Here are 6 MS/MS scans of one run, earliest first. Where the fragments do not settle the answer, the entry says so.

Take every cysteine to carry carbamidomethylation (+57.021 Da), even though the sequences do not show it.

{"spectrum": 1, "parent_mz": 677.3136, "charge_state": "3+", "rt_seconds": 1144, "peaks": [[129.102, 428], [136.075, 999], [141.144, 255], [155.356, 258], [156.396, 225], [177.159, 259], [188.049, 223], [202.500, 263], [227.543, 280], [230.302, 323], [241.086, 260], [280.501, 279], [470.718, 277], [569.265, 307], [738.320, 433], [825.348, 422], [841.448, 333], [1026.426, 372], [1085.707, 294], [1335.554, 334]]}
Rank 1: KRAGDELAYNSSSACASSR
Posterior probability: 60%
Close rivals: none of these, probability 40%
Assigned peaks: [(738.320, "y7"), (825.348, "y8"), (1026.426, "y10"), (841.448, "b8"), (136.075, "imm Y")]

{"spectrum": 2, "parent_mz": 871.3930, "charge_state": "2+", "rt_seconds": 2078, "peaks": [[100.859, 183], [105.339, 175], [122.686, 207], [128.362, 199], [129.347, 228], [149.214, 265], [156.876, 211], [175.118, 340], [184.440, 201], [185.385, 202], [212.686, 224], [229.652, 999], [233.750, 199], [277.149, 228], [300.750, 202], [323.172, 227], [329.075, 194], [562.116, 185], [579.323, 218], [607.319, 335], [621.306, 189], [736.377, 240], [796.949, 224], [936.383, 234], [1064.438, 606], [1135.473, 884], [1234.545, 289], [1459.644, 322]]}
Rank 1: AGGPPQVAGAQAACSEDR
Posterior probability: 90%
PTMs: only the fixed ones; Mass error: -7.7 ppm
Assigned peaks: [(175.118, "y1"), (936.383, "y8"), (1064.438, "y10"), (1135.473, "y11"), (1234.545, "y12"), (1459.644, "y14"), (607.319, "b7"), (579.323, "a7"), (323.172, "internal-PPQ")]

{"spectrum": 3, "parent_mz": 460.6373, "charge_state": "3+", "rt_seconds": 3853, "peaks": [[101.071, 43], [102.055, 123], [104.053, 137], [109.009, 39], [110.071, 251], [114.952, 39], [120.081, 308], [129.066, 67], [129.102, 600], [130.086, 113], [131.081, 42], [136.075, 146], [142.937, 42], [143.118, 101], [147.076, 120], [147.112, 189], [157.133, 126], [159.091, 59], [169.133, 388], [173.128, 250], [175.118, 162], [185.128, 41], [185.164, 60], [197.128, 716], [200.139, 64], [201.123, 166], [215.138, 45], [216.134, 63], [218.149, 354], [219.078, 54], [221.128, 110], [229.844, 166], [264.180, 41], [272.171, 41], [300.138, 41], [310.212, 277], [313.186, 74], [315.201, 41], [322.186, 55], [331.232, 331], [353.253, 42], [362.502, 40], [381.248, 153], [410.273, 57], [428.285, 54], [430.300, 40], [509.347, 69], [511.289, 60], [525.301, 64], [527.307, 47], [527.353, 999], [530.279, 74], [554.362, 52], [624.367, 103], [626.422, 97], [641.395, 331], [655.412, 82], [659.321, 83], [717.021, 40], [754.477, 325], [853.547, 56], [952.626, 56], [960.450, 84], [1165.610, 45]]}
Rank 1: LSKVVNIVPVIAK
Posterior probability: 99%
PTMs: none; Mass error: -0.8 ppm
Assigned peaks: [(147.112, "y1"), (218.149, "y2"), (331.232, "y3"), (430.300, "y4"), (626.422, "y6"), (201.123, "b2"), (428.285, "b4"), (527.353, "b5"), (264.180, "b5²⁺"), (641.395, "b6"), (754.477, "b7"), (853.547, "b8"), (129.102, "y1-H2O"), (130.086, "y1-NH3"), (200.139, "y2-H2O"), (410.273, "b4-H2O"), (509.347, "b5-H2O"), (624.367, "b6-NH3"), (173.128, "a2"), (310.212, "internal-IVP"), (313.186, "internal-VVN"), (315.201, "internal-SKV"), (381.248, "internal-PVIA")]

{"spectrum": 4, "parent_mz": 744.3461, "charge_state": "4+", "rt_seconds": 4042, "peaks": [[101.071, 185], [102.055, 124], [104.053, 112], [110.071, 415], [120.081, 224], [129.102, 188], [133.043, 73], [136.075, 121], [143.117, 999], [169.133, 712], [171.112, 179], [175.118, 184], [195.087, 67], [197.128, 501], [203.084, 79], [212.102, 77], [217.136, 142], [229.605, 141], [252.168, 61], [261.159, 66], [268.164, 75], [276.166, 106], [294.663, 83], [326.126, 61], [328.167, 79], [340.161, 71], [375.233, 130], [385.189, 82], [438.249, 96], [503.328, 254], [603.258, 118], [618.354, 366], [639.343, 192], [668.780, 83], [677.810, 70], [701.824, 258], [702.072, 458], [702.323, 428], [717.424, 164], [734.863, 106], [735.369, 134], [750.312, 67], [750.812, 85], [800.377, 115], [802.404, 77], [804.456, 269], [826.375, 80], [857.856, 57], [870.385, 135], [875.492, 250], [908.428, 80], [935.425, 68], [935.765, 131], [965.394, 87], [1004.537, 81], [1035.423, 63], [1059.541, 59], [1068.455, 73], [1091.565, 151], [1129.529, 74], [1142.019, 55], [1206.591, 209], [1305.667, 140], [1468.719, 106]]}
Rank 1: GIPVMGHSEGICHMYVDSEASVDKVTR
Posterior probability: 90%
PTMs: only the fixed ones; Mass error: -7.7 ppm
Assigned peaks: [(175.118, "y1"), (276.166, "y2"), (375.233, "y3"), (503.328, "y4"), (252.168, "y4²⁺"), (618.354, "y5"), (717.424, "y6"), (804.456, "y7"), (875.492, "y8"), (438.249, "y8²⁺"), (1004.537, "y9"), (1091.565, "y10"), (1206.591, "y11"), (1305.667, "y12"), (1468.719, "y13"), (734.863, "y13²⁺"), (800.377, "y14²⁺"), (1142.019, "y20²⁺"), (826.375, "y22³⁺"), (935.425, "y25³⁺"), (701.824, "y25⁴⁺"), (171.112, "b2"), (268.164, "b3"), (908.428, "b9"), (143.117, "a2"), (169.133, "internal-PV-CO"), (195.087, "internal-GH"), (197.128, "internal-PV"), (326.126, "internal-MGH"), (328.167, "internal-PVM"), (385.189, "internal-PVMG"), (102.055, "imm E"), (104.053, "imm M"), (110.071, "imm H"), (133.043, "imm C(cam)"), (136.075, "imm Y"), (702.072, "y25⁴⁺ isotope"), (702.323, "y25⁴⁺ 2nd isotope"), (735.369, "y13²⁺ isotope"), (935.765, "y25³⁺ isotope")]

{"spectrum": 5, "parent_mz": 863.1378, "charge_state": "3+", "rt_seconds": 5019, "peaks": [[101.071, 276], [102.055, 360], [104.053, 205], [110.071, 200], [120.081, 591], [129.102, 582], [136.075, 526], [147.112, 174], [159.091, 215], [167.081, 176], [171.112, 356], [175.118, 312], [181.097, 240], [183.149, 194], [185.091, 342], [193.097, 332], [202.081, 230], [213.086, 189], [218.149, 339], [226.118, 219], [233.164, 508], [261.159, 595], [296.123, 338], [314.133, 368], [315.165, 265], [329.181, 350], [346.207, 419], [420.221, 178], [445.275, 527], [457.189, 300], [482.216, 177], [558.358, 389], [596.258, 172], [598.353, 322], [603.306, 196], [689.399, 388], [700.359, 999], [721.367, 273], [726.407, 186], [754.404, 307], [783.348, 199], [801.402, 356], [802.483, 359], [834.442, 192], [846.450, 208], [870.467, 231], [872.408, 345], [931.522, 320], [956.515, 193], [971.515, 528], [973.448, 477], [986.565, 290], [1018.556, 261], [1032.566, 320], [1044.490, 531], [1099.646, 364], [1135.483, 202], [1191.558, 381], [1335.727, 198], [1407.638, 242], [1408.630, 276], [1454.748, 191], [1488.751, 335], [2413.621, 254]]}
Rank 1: LFLQKINELPTEETEIMIVQAK
Posterior probability: 99%
PTMs: none; Mass error: -2.4 ppm
Assigned peaks: [(147.112, "y1"), (218.149, "y2"), (346.207, "y3"), (445.275, "y4"), (558.358, "y5"), (689.399, "y6"), (802.483, "y7"), (931.522, "y8"), (1032.566, "y9"), (1488.751, "y13"), (261.159, "b2"), (986.565, "b8"), (1099.646, "b9"), (129.102, "y1-H2O"), (329.181, "y3-NH3"), (233.164, "a2"), (457.189, "internal-PTEE"), (101.071, "imm Q"), (102.055, "imm E"), (104.053, "imm M"), (120.081, "imm F")]
Looks chimeric with: GAMPPAPVPAGTPAPPGPATMMPDGTLGLTPPTTER, charge 4, m/z 863.68; its peaks: y1 175.118, y5 603.306, y6 700.359, b8 721.367, y7 801.402, y9 971.515, y14 1454.748

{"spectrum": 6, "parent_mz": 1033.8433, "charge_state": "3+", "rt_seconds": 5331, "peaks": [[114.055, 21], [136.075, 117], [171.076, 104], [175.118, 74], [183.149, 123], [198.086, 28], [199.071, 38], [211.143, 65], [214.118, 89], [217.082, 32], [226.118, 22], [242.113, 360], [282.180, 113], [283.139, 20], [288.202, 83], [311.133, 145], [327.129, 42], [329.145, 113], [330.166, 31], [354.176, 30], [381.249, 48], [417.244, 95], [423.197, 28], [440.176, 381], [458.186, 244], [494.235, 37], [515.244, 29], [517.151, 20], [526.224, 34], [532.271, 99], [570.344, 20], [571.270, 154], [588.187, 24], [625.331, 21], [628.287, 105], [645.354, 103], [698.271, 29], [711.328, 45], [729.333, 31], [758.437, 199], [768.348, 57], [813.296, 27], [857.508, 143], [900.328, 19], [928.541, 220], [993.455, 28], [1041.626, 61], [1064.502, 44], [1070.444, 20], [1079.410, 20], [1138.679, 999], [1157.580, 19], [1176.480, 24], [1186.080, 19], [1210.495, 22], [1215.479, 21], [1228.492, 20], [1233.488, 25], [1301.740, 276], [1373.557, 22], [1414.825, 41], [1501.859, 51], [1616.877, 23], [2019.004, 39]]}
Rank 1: (+42.01)-AGASELGTGPGAAGGDGDDSLYPIAVLIDELR
Posterior probability: 99%
PTMs: acetylation on the N-terminus; Mass error: +1.2 ppm
Assigned peaks: [(175.118, "y1"), (288.202, "y2"), (417.244, "y3"), (532.271, "y4"), (645.354, "y5"), (758.437, "y6"), (857.508, "y7"), (928.541, "y8"), (1041.626, "y9"), (1138.679, "y10"), (1301.740, "y11"), (1414.825, "y12"), (1501.859, "y13"), (1616.877, "y14"), (1157.580, "y23²⁺"), (1186.080, "y24²⁺"), (114.055, "b1"), (171.076, "b2"), (242.113, "b3"), (329.145, "b4"), (458.186, "b5"), (571.270, "b6"), (628.287, "b7"), (729.333, "b8"), (515.244, "y4-NH3"), (311.133, "b4-H2O"), (440.176, "b5-H2O"), (711.328, "b8-H2O"), (768.348, "b9-H2O"), (993.455, "b12-H2O"), (1064.502, "b13-H2O"), (214.118, "a3"), (183.149, "internal-PI-CO"), (199.071, "internal-SE-H2O"), (211.143, "internal-PI"), (217.082, "internal-SE"), (226.118, "internal-PGA"), (282.180, "internal-PIA"), (283.139, "internal-GPGA"), (330.166, "internal-SEL"), (354.176, "internal-PGAAG"), (381.249, "internal-PIAV"), (136.075, "imm Y")]

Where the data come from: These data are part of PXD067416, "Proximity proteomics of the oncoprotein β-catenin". The specimen is from Homo sapiens. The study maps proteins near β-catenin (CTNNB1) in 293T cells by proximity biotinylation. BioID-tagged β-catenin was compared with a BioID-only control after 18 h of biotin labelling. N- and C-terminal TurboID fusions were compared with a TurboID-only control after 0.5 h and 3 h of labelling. The sample: strain: HEK293T; material: cells, streptavidin pull-down of biotinylated proteins; treatment: biotin; dose: 500 µM biotin; time: 3 h biotin labelling; medium: DMEM with 10% fetal bovine serum. Enzyme used for proteolysis: trypsin. Acquisition: HCD on LTQ Orbitrap Velos.